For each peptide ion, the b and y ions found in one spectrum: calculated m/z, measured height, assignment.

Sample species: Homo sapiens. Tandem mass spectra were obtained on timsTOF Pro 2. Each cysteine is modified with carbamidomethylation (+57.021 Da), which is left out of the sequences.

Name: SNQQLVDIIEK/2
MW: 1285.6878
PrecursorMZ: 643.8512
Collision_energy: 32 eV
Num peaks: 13
202.082 39 b2
276.155 41 y2
330.141 46 b3
389.239 30 y3
458.199 27 b4
502.324 45 y4
571.283 49 b5
617.350 64 y5
670.352 44 b6
716.419 100 y6
829.503 47 y7
957.562 52 y8
1085.620 20 y9

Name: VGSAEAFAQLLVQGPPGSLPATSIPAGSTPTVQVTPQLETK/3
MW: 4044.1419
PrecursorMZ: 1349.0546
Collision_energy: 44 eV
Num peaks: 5
444.209 100 b5
816.446 39 y7
1043.573 43 y9
1112.097 96 y22^2
1314.705 75 b13

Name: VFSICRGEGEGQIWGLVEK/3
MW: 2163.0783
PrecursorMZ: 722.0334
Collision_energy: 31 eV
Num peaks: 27
247.144 72 b2
276.155 48 y2
334.176 25 b3
366.208 44 y6^2
375.224 27 y3
422.750 23 y7^2
488.308 27 y4
545.329 61 y5
568.264 100 b10^2
596.774 57 b11^2
608.322 11 y11^2
660.804 30 b12^2
717.346 71 b13^2
731.409 58 y6
779.405 26 y14^2
844.493 12 y7
859.420 11 y15^2
915.962 54 y16^2
959.478 72 y17^2
972.551 24 y8
1006.477 12 b9
1029.573 34 y9
1033.012 32 y18^2
1135.520 23 b10
1158.615 56 y10
1320.600 11 b12
1433.684 11 b13

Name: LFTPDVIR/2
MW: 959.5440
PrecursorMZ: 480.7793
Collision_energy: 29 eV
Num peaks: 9
261.160 43 b2
288.203 7 y2
362.207 24 b3
387.271 50 y3
502.298 51 y4
599.351 100 y5
673.356 9 b6
700.399 55 y6
847.467 31 y7

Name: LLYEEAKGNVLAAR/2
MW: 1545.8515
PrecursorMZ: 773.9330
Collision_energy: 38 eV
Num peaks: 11
390.239 39 b3
519.281 100 b4
529.346 12 y5
643.389 12 y6
648.324 54 b5
700.410 30 y7
719.361 51 b6
828.505 13 y8
899.542 13 y9
1028.585 54 y10
1157.627 37 y11

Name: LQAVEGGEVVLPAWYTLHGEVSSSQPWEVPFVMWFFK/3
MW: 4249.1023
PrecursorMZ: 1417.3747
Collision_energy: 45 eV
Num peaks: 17
412.255 100 b4
541.298 42 b5
598.320 74 b6
784.384 52 b8
883.452 74 b9
982.517 92 b18^2
982.520 78 b10
1095.604 46 b11
1101.559 86 y8
1319.644 48 y22^2
1319.661 22 b25^2
1461.227 74 b27^2
1575.283 42 b29^2
1578.260 52 y26^2
1612.802 50 y12
1634.802 20 y27^2
1684.336 52 y28^2

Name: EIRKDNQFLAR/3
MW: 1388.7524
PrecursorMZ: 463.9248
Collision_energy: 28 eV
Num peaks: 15
175.119 15 y1
246.156 55 y2
359.240 66 y3
442.733 19 b7^2
506.309 100 y4
527.330 11 b4
574.320 11 y9^2
608.328 12 b10^2
630.862 17 y10^2
634.367 15 y5
642.357 4 b5
863.437 4 y7
884.458 13 b7
991.532 13 y8
1031.527 24 b8